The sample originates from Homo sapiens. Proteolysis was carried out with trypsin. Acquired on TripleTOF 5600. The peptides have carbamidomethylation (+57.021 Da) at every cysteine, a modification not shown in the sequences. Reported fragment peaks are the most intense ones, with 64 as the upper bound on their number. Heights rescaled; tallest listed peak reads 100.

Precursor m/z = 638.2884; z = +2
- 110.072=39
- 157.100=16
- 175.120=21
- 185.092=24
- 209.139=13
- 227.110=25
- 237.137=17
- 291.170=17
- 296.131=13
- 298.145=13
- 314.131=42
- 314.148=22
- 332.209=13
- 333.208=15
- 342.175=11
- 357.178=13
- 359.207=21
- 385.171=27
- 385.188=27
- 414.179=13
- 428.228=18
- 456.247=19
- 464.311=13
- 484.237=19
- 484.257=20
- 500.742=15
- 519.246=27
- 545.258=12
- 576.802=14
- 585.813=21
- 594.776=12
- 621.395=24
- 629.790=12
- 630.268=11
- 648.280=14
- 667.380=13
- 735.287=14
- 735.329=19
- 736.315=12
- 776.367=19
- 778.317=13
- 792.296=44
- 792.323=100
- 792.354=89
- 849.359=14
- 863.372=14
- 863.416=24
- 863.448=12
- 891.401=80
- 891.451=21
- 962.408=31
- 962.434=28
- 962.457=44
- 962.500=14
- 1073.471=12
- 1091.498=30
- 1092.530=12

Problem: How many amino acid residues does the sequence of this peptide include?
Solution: Residues: 12.

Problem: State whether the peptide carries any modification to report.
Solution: No, none to report.

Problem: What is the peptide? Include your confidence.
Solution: SPEAVGSECPSR
Confidence in the match: 99%

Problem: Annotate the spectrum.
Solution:
* 175.120 = y(1)
* 359.207 = y(3)
* 648.280 = y(5)
* 792.323 = y(7)
* 891.401 = y(8)
* 962.434 = y(9)
* 1091.498 = y(10)
* 594.776 = y(11)²⁺
* 185.092 = b(2)
* 314.131 = b(3)
* 385.171 = b(4)
* 484.237 = b(5)
* 342.175 = y(3)-NH3
* 630.268 = y(5)-H2O
* 1073.471 = y(10)-H2O
* 157.100 = a(2)
* 357.178 = a(4)
* 456.247 = a(5)

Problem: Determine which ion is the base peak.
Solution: m/z 792.323 is identified as y(7), representing the last 7 residues (GSECPSR), charge 1+.